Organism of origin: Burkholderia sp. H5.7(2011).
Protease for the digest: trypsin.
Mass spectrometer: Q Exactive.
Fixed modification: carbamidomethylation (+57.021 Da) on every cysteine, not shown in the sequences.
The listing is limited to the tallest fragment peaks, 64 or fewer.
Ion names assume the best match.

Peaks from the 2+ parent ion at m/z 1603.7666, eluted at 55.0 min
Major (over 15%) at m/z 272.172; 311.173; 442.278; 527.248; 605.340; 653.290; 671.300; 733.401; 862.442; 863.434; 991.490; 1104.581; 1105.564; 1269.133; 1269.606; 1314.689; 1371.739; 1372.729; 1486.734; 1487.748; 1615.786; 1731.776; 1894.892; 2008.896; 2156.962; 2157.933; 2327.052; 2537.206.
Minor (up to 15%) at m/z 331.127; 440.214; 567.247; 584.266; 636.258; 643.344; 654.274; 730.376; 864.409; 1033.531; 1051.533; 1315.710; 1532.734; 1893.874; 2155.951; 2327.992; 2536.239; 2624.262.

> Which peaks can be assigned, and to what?
| m/z | ion |
|---|---|
| 272.172 | y(2) |
| 311.173 | internal-PVN |
| 331.127 | internal-NES |
| 440.214 | internal-PVNE |
| 442.278 | y(4) |
| 527.248 | internal-PVNES |
| 567.247 | b(6)-NH3 |
| 584.266 | b(6) |
| 605.340 | y(5) |
| 643.344 | internal-PLGLFD |
| 653.290 | b(7)-H2O |
| 654.274 | b(7)-NH3 |
| 671.300 | b(7) |
| 733.401 | y(6) |
| 862.442 | y(7) |
| 863.434 | b(9)-H2O |
| 864.409 | b(9)-NH3 |
| 991.490 | y(8) |
| 1033.531 | b(11)-H2O |
| 1051.533 | b(11) |
| 1104.581 | y(9) |
| 1314.689 | y(11) |
| 1371.739 | y(12) |
| 1486.734 | y(13) |
| 1487.748 | y(13) isotope |
| 1615.786 | y(14) |
| 1893.874 | y(16) |
| 1894.892 | y(16) isotope |
| 2008.896 | y(17) |
| 2155.951 | y(18) |
| 2327.052 | b(22)-H2O |
| 2536.239 | y(22) |

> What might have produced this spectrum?
GSPVNESPLGLFDYDEDGPILEEQYGIPR - 0.99